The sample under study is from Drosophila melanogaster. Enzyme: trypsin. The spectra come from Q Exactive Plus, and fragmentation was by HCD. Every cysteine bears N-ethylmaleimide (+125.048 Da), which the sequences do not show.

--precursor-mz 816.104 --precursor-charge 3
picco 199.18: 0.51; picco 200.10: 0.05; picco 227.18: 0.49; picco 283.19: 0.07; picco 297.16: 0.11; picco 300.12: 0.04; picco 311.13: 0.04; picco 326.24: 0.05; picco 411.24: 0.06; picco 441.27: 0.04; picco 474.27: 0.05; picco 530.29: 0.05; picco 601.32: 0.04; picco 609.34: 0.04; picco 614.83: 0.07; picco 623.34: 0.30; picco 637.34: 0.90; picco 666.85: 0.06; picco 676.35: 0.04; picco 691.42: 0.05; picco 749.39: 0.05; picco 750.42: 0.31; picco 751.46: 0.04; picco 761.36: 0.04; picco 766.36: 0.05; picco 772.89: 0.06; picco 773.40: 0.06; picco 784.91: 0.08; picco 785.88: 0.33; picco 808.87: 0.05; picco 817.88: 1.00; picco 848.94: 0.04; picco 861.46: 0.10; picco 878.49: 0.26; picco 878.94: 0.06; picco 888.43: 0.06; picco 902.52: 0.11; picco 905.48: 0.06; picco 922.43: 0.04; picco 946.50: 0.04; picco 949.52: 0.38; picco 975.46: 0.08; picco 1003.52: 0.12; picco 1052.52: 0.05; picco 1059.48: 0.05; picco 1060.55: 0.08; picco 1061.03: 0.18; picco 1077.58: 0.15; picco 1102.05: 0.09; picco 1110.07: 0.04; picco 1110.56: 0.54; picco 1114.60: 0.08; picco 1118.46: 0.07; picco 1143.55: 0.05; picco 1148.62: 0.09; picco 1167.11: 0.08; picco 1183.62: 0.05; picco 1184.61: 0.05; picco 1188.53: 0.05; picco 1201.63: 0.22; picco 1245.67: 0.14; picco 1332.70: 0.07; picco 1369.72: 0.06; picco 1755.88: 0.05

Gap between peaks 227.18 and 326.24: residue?
The two peaks differ by 99.06; this matches valine (V), residue mass 99.07.

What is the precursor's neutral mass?
2445.290 Da, which is the difference m/z − 1.00728 multiplied by 3.

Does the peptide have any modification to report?
Yes, this peptide carries a heavy SILAC label on K6 and a heavy SILAC label on K23.

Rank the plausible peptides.
ILVDNK(+8.01)PNPDSPAQAQLPEQGAK(+8.01)
Estimated confidence: 99%
Runners-up: none close

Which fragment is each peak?
199.18  a(2)
200.10  internal AQ
227.18  b(2)
283.19  y(3)
297.16  internal PAQ
300.12  internal PDS
326.24  b(3)
411.24  y(4)
441.27  b(4)
530.29  y(10)-H2O++
601.32  b(11)++
609.34  internal PAQAQL
614.83  y(12)-NH3++
623.34  y(12)++
637.34  y(6)
666.85  y(13)++
676.35  b(13)-H2O++
691.42  b(6)
749.39  b(14)++
750.42  y(7)
772.89  y(15)++
773.40  y(15)++ iso1
784.91  b(15)++
848.94  b(16)++
861.46  y(8)-NH3
878.49  y(8)
902.52  b(8)
905.48  b(17)++
946.50  y(18)++
949.52  y(9)
1003.52  y(19)++
1052.52  y(20)-NH3++
1060.55  y(10)-NH3
1061.03  y(20)++
1077.58  y(10)
1110.56  y(21)++
1114.60  b(10)
1148.62  y(11)
1167.11  y(22)++
1183.62  b(11)-H2O
1184.61  b(11)-NH3
1201.63  b(11)
1245.67  y(12)
1332.70  y(13)
1369.72  b(13)
1755.88  y(17)

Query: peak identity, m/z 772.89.
The signal at m/z 772.89 corresponds to y(15)++, namely the last 15 residues (PDSPAQAQLPEQGAK), charge 2+.

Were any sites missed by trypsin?
None present.

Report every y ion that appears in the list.
y3, y4, y6, y7, y8, y9, y10, y11, y12, y13, y15, y17, y18, y19, y20, y21 and y22.

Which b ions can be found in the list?
b2, b3, b4, b6, b8, b10, b11, b13, b14, b15, b16 and b17.